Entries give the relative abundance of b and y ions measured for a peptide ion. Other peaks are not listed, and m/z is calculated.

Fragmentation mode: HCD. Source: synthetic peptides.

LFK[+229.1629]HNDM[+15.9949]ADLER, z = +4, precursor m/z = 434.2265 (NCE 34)
492.78/1000 b6++
417.25/860 y3
175.12/520 y1
532.27/480 y4
304.16/430 y2
566.29/360 b7++
328.85/230 b6+++
603.31/150 y5
435.26/110 b5++
601.81/100 b8++
618.42/90 b3
378.24/70 b4++
659.33/70 b9++
261.16/40 b2
377.87/40 b7+++
540.94/40 y11+++
209.13/20 y3++
309.71/20 b3++
491.92/20 y10+++
755.48/20 b4

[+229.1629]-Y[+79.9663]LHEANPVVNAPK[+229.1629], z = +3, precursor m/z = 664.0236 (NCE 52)
362.18/1000 b3++
473.33/790 y2
473.20/670 b1
376.28/450 y1
426.70/450 b4++
586.28/410 b2
723.34/240 b3
462.21/180 b5++
519.24/180 b6++
544.37/110 y3
852.39/80 b4
658.41/60 y4
757.48/40 y5
1037.47/40 b6
567.76/30 b7++
237.17/20 y2++
923.42/20 b5

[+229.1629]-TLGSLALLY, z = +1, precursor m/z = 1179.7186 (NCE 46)
588.36/1000 b4
331.22/700 b1
501.32/690 b3
444.30/340 b2
701.44/240 b5
772.48/80 b6

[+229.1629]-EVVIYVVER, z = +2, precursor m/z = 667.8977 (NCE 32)
175.12/1000 y1
670.43/880 b4
833.50/820 b5
932.57/640 b6
557.35/530 b3
976.58/520 y8
359.21/470 b1
458.28/430 b2
877.51/430 y7
1160.68/330 b8
778.45/290 y6
1031.63/270 b7
665.36/210 y5
304.16/60 y2
403.23/50 y3
502.30/50 y4

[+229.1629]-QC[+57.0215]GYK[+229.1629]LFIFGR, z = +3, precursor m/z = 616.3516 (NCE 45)
120.08/1000 F immonium
548.30/910 b5++
175.12/860 y1
358.23/520 b1
604.85/400 b6++
575.28/370 b3
738.34/370 b4
379.21/260 y3
639.36/250 y5
232.14/240 y2
492.29/210 y4
678.38/210 b7++
752.45/190 y6
518.26/180 b2
665.40/130 y9++
745.41/70 y10++
1489.82/50 y10
555.36/40 y7++
734.92/30 b8++
836.97/30 b10++
1329.79/30 y9